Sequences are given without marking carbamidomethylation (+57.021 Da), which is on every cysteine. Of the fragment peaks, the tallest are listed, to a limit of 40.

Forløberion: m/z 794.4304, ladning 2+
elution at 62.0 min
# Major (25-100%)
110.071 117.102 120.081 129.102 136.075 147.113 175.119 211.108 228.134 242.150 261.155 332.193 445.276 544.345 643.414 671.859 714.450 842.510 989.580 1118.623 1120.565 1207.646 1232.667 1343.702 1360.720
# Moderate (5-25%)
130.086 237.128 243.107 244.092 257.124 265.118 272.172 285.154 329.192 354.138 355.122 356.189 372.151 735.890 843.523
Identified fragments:
147.113 → y1 +K
261.155 → y3 +GG
332.193 → y4 +A
445.276 → y5 +L
544.345 → y6 +V
643.414 → y7 +V
714.450 → y8 +A
842.510 → y9 +Q
989.580 → y10 +F
1118.623 → y11 +E
1232.667 → y12 +N
1360.720 → y13 +Q
228.134 → b2 +VQ
356.189 → b3 +Q
129.102 → y1-H2O
130.086 → y1-NH3
1343.702 → y13-NH3
671.859 → y13-H2O++
735.890 → y14-H2O++
211.108 → b2-NH3
242.150 → int. LAG
243.107 → int. QN
244.092 → int. NE
257.124 → int. QQ
372.151 → int. QNE
120.081 → imm(F)
Candidate peptides:
* VQQNEFQAVVLAGGK (firm, 99%)
Mods: none; Formula: C70H114N20O22; Calculated monoisotopic mass: 1586.8417 Da; Share of listed intensity explained: 75%; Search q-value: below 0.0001; Protein match: Translation initiation factor eIF2B subunit gamma (100117574, A0A7M6W5N7); Residues: 2-16; Protein's organism: Nasonia vitripennis

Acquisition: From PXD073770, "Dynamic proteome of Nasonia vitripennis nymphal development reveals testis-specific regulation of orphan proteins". Sample from Nasonia vitripennis. Digestion enzyme: trypsin. Acquisition instrument: Q Exactive HF.